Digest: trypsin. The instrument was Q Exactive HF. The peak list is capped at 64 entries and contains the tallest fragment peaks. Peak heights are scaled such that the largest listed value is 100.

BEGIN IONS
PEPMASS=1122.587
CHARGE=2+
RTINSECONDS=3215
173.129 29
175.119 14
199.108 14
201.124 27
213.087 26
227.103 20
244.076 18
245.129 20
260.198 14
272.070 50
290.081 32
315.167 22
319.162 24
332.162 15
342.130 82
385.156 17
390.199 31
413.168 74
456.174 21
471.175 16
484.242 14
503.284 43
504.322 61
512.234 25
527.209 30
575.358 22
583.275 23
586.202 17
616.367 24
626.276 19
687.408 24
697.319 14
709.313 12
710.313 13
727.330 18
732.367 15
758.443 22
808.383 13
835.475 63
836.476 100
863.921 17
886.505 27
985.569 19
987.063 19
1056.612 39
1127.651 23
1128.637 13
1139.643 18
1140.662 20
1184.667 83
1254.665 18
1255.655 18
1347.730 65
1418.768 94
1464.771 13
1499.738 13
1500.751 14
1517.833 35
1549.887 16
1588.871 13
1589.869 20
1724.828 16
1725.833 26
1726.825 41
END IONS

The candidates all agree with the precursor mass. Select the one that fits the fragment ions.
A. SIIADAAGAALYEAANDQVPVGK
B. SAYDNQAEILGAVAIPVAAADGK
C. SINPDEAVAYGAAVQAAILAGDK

C, SINPDEAVAYGAAVQAAILAGDK. The b and y ions that match come to 1 for A, 3 for B and 18 for C.

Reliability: 99%
Interpreted peaks:
1418.768: y15
1184.667: y13
342.130: int. PDE
413.168: int. PDEA
1347.730: y14
503.284: y5
1056.612: y11
1517.833: y16
390.199: y4
173.129: a2
201.124: b2
886.505: y9
512.234: int. PDEAV
616.367: y6
319.162: y3
687.408: y7
1127.651: y12
583.275: int. PDEAVA
758.443: y8
315.167: b3
456.174: int. NPDE
1589.869: y17 M+1
985.569: y10
727.330: b7
808.383: b8-H2O
1588.871: y17
709.313: b7-H2O